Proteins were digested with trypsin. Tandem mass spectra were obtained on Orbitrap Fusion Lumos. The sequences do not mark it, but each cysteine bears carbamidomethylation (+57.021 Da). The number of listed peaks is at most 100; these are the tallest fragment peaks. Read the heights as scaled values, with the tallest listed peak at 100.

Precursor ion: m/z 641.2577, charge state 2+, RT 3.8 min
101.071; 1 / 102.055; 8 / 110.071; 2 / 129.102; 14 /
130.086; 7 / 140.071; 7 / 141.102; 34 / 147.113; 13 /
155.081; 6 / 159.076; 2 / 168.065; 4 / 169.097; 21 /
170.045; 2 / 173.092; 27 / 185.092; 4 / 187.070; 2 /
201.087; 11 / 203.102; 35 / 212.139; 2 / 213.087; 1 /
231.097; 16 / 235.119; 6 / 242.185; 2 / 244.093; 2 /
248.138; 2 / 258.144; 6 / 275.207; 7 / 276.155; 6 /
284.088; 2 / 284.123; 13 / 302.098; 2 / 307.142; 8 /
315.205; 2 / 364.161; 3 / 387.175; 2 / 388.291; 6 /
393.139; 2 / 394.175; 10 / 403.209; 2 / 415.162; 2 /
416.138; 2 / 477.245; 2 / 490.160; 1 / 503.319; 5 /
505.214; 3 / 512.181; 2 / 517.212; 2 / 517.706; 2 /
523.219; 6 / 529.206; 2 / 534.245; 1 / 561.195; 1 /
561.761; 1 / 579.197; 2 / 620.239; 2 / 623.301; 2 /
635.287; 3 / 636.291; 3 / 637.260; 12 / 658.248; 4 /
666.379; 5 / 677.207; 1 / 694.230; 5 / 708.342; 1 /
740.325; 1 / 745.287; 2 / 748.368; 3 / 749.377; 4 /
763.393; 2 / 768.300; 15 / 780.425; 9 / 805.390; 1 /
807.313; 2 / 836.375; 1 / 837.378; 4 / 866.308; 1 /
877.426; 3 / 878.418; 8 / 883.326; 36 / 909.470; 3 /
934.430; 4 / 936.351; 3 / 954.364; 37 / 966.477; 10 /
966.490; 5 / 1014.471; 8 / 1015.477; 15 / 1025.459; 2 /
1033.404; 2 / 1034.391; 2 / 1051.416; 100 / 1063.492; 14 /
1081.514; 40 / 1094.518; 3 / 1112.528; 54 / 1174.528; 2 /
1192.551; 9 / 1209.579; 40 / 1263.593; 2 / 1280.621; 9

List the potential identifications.
TEPADMNESCK [99%]

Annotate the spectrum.
imm. E 102.055 | y1-H2O 129.102 | y1-NH3 130.086 | y1 147.113 | a2 203.102 | b2-H2O 213.087 | b2 231.097 | internal-PAD 284.123 | y2 307.142 | y3 394.175 | internal-PADM 415.162 | internal-DMNE 490.160 | y9-H2O++ 517.212 | y4 523.219 | internal-PADMN 529.206 | y5-NH3 620.239 | y5 637.260 | internal-PADMNE 658.248 | y6 768.300 | y7-NH3 866.308 | y7 883.326 | y8-H2O 936.351 | y8 954.364 | y9-H2O 1033.404 | y9-NH3 1034.391 | y9 1051.416

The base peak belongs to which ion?
The ion observed at m/z 1051.416 is y9. It represents the last 9 residues (PADMNESCK), charge 1+.

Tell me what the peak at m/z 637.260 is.
mz=637.260; ion=y5; description=the last 5 residues (NESCK), charge 1+

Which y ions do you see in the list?
y1, y2, y3, y4, y5, y6, y7, y8 and y9.

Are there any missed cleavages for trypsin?
Missed sites: 0.